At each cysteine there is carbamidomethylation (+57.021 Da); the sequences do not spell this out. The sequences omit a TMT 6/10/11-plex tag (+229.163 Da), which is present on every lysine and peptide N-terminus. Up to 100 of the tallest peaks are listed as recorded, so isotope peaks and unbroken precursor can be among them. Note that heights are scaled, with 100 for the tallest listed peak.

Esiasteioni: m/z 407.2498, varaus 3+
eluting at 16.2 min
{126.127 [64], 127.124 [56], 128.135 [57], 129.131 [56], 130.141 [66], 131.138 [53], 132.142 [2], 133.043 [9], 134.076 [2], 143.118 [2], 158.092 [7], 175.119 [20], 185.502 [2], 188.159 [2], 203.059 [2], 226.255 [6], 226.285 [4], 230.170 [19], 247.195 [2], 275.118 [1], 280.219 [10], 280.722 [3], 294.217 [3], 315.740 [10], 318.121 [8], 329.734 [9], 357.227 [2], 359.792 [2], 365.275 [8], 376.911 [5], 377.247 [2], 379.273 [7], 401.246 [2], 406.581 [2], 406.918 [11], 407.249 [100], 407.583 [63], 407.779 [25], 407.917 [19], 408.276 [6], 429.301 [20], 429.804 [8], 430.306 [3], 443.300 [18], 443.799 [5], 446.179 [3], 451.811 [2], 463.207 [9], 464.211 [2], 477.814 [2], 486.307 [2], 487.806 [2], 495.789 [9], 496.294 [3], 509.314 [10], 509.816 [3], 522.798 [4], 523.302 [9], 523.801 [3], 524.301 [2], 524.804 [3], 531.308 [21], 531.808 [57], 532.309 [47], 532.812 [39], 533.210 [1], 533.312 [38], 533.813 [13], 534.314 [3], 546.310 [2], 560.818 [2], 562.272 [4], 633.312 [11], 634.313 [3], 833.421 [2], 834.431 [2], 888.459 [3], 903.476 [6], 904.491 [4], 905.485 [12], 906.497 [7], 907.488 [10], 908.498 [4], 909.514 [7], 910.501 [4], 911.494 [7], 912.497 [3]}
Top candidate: KAVGACR (98%)
Mods: only the fixed ones; Bond coverage: 5 of 6; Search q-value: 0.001; Protein match: RNA-binding protein FXR1 (FXR1, P51114); Organism: Homo sapiens
Fragment ions: 407.249 -> precursor 3+, 130.141 -> reporter ion, 126.127 -> reporter ion, 407.583 -> precursor 3+ isotope, 128.135 -> reporter ion, 127.124 -> reporter ion, 129.131 -> reporter ion, 131.138 -> reporter ion, 175.119 -> y1, 407.917 -> precursor 3+ 2nd isotope, 230.170 -> whole tag, 443.300 -> b5 2+, 633.312 -> y6, 463.207 -> y4, 329.734 -> b2 2+, 133.043 -> immonium C(cam), 318.121 -> y2-NH3, 158.092 -> y1-NH3, 379.273 -> b3 2+, 443.799 -> b5 2+ isotope, 562.272 -> y5, 634.313 -> y6 isotope, 446.179 -> y4-NH3, 294.217 -> b1 2+, 464.211 -> y4 isotope, 132.142 -> reporter ion isotope, 401.246 -> precursor-H2O 3+

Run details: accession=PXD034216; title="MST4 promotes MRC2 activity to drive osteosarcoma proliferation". Taxonomy: Homo sapiens. Recorded for this sample: strain: SaOS-2; material: osteosarcoma cells; tmt mix: MST4 overexpression and empty vector control, three replicates each. Protease for the digest: trypsin. Instrument and fragmentation method: Orbitrap Fusion, HCD.